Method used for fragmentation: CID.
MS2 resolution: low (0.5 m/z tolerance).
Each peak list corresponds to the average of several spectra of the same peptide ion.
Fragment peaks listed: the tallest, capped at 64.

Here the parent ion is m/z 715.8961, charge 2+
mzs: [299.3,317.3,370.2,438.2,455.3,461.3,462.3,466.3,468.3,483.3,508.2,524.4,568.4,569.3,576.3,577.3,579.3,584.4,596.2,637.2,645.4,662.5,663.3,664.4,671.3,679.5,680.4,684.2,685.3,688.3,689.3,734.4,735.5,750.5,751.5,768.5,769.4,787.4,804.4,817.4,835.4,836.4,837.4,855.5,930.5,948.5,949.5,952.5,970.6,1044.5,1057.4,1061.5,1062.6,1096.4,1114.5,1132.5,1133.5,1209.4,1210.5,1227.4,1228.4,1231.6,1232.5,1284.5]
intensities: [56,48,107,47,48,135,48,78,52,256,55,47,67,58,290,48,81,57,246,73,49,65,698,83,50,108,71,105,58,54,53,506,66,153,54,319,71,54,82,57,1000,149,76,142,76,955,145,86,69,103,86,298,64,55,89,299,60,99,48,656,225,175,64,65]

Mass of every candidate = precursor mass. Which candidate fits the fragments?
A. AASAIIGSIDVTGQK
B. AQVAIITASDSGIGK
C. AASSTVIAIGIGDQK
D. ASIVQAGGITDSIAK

Option B, AQVAIITASDSGIGK.

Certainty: 0.99
Assignments: 317.3 = y3, 370.2 = b4, 455.3 = a5, 461.3 = y5, 462.3 = y5 isotope, 466.3 = b5-NH3, 483.3 = b5, 568.4 = a6, 576.3 = y6, 577.3 = y6 isotope, 579.3 = b6-NH3, 645.4 = y7-H2O, 663.3 = y7, 664.4 = y7 isotope, 734.4 = y8, 735.5 = y8 isotope, 750.5 = b8-H2O, 768.5 = b8, 769.4 = b8 isotope, 817.4 = y9-H2O, 835.4 = y9, 836.4 = y9 isotope, 855.5 = b9, 930.5 = y10-H2O, 948.5 = y10, 949.5 = y10 isotope, 952.5 = b10-H2O, 970.6 = b10, 1044.5 = y11-NH3, 1057.4 = b11, 1061.5 = y11, 1062.6 = y11 isotope, 1114.5 = b12, 1132.5 = y12, 1133.5 = y12 isotope, 1231.6 = y13, 1232.5 = y13 isotope